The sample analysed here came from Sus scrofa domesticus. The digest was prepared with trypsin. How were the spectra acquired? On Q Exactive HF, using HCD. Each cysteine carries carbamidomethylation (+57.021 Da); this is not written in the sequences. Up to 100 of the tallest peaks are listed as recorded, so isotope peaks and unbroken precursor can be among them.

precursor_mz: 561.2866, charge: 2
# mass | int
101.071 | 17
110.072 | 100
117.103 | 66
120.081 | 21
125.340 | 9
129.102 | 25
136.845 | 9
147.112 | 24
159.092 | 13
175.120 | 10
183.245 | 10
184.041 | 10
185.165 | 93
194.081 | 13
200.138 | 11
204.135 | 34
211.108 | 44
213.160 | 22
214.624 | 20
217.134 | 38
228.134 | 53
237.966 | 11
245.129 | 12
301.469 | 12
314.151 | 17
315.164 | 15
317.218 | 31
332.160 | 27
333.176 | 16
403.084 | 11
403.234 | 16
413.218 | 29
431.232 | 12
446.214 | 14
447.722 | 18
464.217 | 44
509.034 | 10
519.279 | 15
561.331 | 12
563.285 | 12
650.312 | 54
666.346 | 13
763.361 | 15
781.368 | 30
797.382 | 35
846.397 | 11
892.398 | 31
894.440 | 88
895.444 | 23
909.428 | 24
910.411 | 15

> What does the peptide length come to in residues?
A total of 10 residues.

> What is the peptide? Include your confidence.
VQPFSVMEGK [99%]

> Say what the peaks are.
y8 (894.440), y6 (650.312), b2 (228.134), y4 (464.217), b2-NH3 (211.108), y7 (797.382), y2 (204.135), int PFS (332.160), y1-H2O (129.102), y1 (147.112), y8 isotope (895.444), immonium F (120.081), y8²⁺ (447.722), immonium Q (101.071), int PFS-H2O (314.151), y3 (333.176), y3-H2O (315.164), y5 (563.285), a2 (200.138)

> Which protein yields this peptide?
Lysosome-associated membrane glycoprotein 2 (LAMP2, A0A8D1V2V5), residues 353 to 362 (other genes whose proteins hold it: 8).

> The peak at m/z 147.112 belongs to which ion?
mz=147.112; ion=y1; description=the last residue (K), charge 1+

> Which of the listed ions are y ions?
y1, y2, y3, y4, y5, y6, y7 and y8.

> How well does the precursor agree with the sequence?
The m/z calculates to 561.2866, so the error is 0.0 ppm.